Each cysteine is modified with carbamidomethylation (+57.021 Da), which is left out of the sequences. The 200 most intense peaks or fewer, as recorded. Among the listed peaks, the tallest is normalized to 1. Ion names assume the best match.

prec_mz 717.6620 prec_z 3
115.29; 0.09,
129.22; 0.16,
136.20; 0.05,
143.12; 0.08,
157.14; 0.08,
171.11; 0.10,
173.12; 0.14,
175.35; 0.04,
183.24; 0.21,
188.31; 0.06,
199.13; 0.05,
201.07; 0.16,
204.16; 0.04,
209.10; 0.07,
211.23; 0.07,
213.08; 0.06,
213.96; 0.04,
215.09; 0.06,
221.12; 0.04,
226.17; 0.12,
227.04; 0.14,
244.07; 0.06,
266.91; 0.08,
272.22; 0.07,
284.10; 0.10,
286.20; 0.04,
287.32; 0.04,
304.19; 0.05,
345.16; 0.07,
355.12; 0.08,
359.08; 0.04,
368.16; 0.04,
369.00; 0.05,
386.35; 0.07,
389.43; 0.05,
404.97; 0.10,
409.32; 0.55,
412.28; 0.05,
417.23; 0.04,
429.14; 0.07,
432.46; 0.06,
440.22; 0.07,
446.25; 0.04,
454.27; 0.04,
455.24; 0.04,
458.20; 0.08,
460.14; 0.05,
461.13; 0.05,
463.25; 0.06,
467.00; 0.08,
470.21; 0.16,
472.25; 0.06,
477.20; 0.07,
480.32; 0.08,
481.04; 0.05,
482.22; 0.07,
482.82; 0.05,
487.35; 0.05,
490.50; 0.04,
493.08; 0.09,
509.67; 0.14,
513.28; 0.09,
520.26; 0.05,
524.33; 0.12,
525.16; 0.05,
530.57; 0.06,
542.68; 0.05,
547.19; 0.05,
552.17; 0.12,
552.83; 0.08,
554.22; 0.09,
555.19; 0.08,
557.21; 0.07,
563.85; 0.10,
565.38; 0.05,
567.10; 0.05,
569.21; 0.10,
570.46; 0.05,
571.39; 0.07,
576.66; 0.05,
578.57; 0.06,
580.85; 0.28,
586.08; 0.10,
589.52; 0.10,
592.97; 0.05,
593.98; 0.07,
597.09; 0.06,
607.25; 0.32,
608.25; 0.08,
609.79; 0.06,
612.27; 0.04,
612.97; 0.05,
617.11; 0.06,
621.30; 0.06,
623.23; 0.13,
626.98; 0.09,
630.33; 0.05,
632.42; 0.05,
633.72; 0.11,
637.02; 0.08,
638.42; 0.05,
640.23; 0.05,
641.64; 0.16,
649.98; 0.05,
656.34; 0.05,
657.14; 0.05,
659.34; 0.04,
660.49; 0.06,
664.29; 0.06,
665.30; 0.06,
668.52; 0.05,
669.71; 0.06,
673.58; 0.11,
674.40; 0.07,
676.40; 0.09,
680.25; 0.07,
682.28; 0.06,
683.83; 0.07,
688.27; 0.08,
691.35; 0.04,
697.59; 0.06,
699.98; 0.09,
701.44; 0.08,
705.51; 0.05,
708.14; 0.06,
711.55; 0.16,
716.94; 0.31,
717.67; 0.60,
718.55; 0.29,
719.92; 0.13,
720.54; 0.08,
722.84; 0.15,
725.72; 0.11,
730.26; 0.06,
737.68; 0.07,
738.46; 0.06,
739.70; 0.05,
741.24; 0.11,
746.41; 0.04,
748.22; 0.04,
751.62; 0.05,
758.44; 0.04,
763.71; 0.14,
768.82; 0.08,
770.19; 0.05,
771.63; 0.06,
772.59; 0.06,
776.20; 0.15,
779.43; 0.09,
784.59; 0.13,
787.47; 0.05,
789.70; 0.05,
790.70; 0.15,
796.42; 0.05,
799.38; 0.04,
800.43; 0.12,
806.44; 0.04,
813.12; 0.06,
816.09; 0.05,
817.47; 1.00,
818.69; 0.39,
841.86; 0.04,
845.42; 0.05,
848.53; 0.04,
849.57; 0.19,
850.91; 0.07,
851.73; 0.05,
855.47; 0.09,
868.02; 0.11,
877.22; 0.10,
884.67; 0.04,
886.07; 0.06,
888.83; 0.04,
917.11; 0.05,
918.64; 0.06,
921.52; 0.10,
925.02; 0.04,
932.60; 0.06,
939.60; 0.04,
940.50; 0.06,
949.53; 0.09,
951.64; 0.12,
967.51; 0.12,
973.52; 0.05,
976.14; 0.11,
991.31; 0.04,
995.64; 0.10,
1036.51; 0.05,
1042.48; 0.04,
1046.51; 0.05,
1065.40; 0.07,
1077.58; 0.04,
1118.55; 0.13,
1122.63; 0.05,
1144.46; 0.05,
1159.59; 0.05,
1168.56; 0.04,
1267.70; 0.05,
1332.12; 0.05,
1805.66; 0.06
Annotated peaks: y3 = 404.97, y4 = 520.26, y5 = 607.25, y6 = 720.54, y7 = 817.47, y7(2+) = 409.32, y9 = 973.52, y12(2+) = 623.23, y19(2+) = 976.14, b2 = 201.07, b3 = 272.22, b4 = 359.08, b7 = 676.40, y1-H2O = 157.14, y7-NH3 = 800.43, b2-H2O = 183.24, b5-H2O = 470.21, b11-H2O(2+) = 552.17, b12-H2O(2+) = 580.85, a2 = 173.12, y5 13C = 608.25
Suggested sequence: SLASETSDDQSGGVPLSDTER (very likely, 90%)
Mods: none | Molecular formula: C85H139N25O40 | Calculated monoisotopic mass: 2149.9611 Da | Matched intensity: 22% | Cleavages seen: 11 of 20 | Taxon: Methylorubrum extorquens | Observed mass: 2149.964 Da

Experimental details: Sample organism: Methylorubrum extorquens PA1. Proteins were subjected to digestion with trypsin. Instrument: Orbitrap Fusion; fragmentation: HCD. Fragment masses are of low resolution, good to about 0.5 m/z.